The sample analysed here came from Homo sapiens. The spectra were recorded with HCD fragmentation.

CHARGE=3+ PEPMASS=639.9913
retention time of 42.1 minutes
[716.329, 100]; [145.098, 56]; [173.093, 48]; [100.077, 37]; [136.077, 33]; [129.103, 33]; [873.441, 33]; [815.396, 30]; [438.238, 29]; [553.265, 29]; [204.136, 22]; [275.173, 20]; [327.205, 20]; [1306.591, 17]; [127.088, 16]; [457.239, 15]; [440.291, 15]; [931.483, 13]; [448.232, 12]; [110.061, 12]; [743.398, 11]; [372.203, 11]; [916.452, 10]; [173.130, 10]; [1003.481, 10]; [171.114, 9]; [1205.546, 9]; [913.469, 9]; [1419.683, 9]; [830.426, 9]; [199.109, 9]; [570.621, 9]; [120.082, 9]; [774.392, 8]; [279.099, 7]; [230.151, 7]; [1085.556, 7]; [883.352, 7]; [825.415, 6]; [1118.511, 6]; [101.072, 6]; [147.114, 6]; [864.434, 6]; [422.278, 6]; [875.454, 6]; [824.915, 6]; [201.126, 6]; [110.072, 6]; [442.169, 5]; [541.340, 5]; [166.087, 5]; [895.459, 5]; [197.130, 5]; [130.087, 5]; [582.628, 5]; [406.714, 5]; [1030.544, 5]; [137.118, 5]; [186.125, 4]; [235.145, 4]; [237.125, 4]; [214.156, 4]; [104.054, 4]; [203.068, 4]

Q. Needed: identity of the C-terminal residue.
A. Lysine, written K.

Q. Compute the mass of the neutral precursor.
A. 1916.952 Da, i.e. (m/z − 1.00728) × 3.

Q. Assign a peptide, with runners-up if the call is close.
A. ATPTKLTSDSTVYDYAGK
Certainty: 0.99
Lower-ranked matches: none

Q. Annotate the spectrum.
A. 716.329 -> y(6), 145.098 -> a(2), 173.093 -> b(2), 136.077 -> imm(Y), 129.103 -> y(1)-H2O, 873.441 -> y(16)²⁺, 815.396 -> y(7), 438.238 -> y(4), 553.265 -> y(5), 204.136 -> y(2), 275.173 -> y(3), 327.205 -> internal-PTK, 1306.591 -> y(12), 440.291 -> internal-PTKL, 916.452 -> y(8), 173.130 -> internal-TV-CO, 1003.481 -> y(9), 171.114 -> internal-TP-CO, 1205.546 -> y(11), 1419.683 -> y(13), 199.109 -> internal-TP, 774.392 -> y(14)²⁺, 279.099 -> internal-YD, 230.151 -> internal-TK, 1085.556 -> b(11)-H2O, 825.415 -> y(15)²⁺+i, 1118.511 -> y(10), 147.114 -> y(1), 864.434 -> y(16)-H2O²⁺, 824.915 -> y(15)²⁺, 201.126 -> internal-TV, 541.340 -> internal-PTKLT, 130.087 -> y(1)-NH3, 582.628 -> y(16)³⁺, 186.125 -> y(2)-H2O, 203.068 -> internal-SD